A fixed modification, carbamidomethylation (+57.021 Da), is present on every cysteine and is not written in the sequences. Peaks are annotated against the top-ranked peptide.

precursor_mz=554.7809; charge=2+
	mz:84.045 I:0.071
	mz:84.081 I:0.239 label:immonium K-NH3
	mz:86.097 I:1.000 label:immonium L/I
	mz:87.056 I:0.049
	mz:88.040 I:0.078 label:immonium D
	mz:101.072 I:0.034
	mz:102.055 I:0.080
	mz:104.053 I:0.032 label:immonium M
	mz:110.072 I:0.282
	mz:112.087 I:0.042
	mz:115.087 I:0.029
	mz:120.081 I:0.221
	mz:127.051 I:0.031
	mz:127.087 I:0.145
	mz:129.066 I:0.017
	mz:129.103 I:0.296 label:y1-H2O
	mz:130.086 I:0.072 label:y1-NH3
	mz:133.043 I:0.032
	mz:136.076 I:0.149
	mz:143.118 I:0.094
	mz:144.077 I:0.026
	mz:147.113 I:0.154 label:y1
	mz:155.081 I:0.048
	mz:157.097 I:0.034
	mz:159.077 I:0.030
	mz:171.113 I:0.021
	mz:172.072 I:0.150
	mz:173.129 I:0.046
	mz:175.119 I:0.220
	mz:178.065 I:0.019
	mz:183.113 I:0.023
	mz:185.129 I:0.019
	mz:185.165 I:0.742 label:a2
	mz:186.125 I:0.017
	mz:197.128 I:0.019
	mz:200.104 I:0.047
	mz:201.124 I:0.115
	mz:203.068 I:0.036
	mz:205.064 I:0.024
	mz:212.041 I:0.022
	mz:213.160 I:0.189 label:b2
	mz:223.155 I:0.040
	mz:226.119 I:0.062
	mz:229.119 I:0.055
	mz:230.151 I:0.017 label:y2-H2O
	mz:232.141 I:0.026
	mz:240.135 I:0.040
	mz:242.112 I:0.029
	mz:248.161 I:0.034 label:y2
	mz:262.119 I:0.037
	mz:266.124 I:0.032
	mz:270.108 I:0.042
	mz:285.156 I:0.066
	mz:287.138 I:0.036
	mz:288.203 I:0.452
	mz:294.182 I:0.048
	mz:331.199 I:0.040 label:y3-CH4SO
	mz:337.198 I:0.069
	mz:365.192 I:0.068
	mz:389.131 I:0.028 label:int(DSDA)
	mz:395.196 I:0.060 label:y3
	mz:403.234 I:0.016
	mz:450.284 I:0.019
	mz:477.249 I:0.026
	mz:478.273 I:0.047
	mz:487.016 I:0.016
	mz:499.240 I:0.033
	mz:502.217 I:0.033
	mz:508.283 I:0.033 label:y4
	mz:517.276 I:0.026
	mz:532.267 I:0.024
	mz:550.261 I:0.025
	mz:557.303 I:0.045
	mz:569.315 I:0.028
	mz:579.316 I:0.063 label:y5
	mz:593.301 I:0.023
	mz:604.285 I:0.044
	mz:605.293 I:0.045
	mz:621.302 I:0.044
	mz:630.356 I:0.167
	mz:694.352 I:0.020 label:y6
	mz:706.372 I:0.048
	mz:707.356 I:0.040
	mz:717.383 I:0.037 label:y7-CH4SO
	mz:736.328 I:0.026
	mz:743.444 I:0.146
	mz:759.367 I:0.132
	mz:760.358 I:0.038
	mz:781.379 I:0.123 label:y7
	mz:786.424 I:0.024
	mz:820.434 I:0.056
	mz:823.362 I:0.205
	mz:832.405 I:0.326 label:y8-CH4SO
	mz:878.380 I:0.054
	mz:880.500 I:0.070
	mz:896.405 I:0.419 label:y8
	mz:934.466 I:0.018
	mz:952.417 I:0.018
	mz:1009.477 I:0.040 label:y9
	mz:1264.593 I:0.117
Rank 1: VIDSDALM[+15.9949]TK
Match confidence: 99%
Also possible: none in contention
Modified residues: oxidation on M8
Calculated mass: 1107.5482 Da
Matched intensity: 45%
Cleavages seen: 9 of 9
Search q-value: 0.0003
Order not shown by the fragments: none

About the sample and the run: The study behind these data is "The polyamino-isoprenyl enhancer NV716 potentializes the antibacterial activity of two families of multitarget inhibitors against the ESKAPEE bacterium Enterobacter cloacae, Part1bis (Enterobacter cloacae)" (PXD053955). The biological source of the sample is Enterobacter cloacae. Sample conditions: strain: ATCC 23355; material: cell lysate; extract: streptavidin enrichment of click-labelled proteins. Cleavage enzyme: trypsin. Instrument of acquisition: Q Exactive Plus. These are deconvoluted peaks, so an ion of higher charge, the precursor included, can appear at its 1+ m/z.